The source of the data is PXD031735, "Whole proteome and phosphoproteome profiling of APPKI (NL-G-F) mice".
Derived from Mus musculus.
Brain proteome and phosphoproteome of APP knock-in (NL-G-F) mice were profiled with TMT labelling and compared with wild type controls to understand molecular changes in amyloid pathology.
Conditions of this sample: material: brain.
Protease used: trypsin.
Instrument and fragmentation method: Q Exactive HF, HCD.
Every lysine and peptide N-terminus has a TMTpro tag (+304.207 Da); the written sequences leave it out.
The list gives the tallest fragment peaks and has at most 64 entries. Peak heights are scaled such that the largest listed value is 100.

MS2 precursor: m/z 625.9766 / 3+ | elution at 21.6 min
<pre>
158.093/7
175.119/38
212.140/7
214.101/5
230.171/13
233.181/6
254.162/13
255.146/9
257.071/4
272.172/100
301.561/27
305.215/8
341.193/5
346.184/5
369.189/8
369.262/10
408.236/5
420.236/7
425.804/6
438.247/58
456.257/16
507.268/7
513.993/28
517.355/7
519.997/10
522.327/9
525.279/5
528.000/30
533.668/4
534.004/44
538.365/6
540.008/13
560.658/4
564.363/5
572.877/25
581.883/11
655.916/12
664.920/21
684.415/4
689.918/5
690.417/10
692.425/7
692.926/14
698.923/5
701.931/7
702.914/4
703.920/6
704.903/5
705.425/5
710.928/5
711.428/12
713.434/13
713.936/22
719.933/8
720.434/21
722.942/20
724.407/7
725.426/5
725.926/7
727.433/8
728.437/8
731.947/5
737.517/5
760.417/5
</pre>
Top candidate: KLS[Phospho]RS[Phospho]PS[Phospho]PR
P(correct): 95%
Mods: phosphorylation on S3, phosphorylation on S5 and phosphorylation on S7
Elemental formula: C59[13C]14H131N18[15N]4O28P3
Mass error: +0.7 ppm
Explained intensity: 32%
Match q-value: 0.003
Protein's organism: Mus musculus
Measured neutral mass: 1874.908 Da
Order not fixed by the main ion series: S3-S7
Peaks accounted for:
ion	m/z
y1-NH3	158.093
y1	175.119
y2-H2O	254.162
y2-NH3	255.146
y2	272.172
intact tag	305.215
y3-H3PO4	341.193
b1^2	369.262
b2^2	425.804
y4-H3PO4	438.247
b4-H3PO4^2	538.365
b1	737.517